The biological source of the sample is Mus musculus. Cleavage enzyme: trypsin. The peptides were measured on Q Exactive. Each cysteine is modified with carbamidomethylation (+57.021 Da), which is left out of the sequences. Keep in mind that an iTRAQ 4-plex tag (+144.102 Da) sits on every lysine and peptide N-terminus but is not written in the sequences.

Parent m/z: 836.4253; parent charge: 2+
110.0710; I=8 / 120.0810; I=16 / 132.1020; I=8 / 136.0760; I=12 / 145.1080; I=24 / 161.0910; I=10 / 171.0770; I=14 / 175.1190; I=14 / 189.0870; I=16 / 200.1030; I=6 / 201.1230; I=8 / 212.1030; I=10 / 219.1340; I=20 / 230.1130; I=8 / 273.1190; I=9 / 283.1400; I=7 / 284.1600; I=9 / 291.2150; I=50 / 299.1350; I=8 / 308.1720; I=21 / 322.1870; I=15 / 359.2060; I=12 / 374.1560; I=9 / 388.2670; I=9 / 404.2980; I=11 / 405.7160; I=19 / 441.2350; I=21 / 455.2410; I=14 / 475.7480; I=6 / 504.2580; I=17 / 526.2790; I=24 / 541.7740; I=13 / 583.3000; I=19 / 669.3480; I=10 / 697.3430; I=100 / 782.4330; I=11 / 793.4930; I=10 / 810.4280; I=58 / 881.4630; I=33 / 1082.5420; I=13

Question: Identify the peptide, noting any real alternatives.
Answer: YFAGNLASGGAAGATSL (confidence 99%)

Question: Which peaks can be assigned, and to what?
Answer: 120.08 -> immonium F, 132.10 -> y1, 136.08 -> immonium Y, 145.11 -> intact tag, 161.09 -> TS-CO internal, 171.08 -> TS-H2O internal, 189.09 -> TS internal, 200.10 -> GAA internal, 201.12 -> y2-H2O, 212.10 -> GAT-H2O internal, 219.13 -> y2, 230.11 -> GAT internal, 273.12 -> ASGG internal, 308.17 -> b1, 455.24 -> b2, 526.28 -> b3, 583.30 -> b4, 669.35 -> a5, 697.34 -> b5, 782.43 -> a6, 810.43 -> b6, 881.46 -> b7, 1082.54 -> b10

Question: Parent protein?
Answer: ADP/ATP translocase 1 (Slc25a4, P48962), residues 112 to 128; it is shared, with other genes numbering 1.

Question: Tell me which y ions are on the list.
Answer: y1 and y2.

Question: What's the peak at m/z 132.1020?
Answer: You are looking at y1 at m/z 132.1020, which corresponds to the last residue (L), charge 1+.